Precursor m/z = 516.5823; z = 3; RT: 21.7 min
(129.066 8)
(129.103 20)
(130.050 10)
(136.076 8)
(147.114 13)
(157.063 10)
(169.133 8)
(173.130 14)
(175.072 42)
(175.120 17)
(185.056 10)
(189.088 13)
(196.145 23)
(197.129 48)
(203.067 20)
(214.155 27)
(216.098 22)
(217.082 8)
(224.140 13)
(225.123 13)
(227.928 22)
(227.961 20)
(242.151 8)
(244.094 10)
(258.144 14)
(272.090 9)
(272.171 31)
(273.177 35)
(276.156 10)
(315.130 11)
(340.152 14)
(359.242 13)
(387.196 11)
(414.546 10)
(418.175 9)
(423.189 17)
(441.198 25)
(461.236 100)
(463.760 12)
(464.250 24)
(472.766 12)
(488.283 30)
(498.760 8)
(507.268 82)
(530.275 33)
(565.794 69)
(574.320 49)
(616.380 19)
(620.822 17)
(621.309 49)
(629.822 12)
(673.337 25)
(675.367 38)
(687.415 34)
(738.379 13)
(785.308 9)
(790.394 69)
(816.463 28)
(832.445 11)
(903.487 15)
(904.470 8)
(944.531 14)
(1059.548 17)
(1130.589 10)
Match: DSSQADQEAKELAR, 99%
Modified residues: none | Elemental formula: C61H102N20O27 | Backbone bonds with an ion: 11 of 13 | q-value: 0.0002
Peaks accounted for:
y1: 175.120
y3: 359.242
y4: 488.283
y5: 616.380
y6: 687.415
y7: 816.463
y8: 944.531
y8^2+: 472.766
y9: 1059.548
y9^2+: 530.275
y10: 1130.589
y10^2+: 565.794
y11^2+: 629.822
y12^2+: 673.337
b2: 203.067
y8-H2O^2+: 463.760
y8-NH3^2+: 464.250
y11-H2O^2+: 620.822
y11-NH3^2+: 621.309
b2-H2O: 185.056
b3-H2O: 272.090
a2: 175.072
internal QAD: 315.130

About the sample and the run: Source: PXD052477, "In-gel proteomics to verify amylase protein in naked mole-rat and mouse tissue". Species in the dataset: Mus musculus and Heterocephalus glaber. The study asks how naked mole-rat hearts handle glycogen under anoxia and whether amylase protein is present in naked mole-rat and mouse organs. Heart, liver and brain homogenates from both species were separated by SDS-PAGE, and bands in the expected amylase size ranges were excised and analysed by proteomics to verify amylase. Conditions of this sample: extract: in-gel tryptic digest. Peptides were produced with trypsin as the protease. Instrument: Orbitrap Exploris 480, HCD.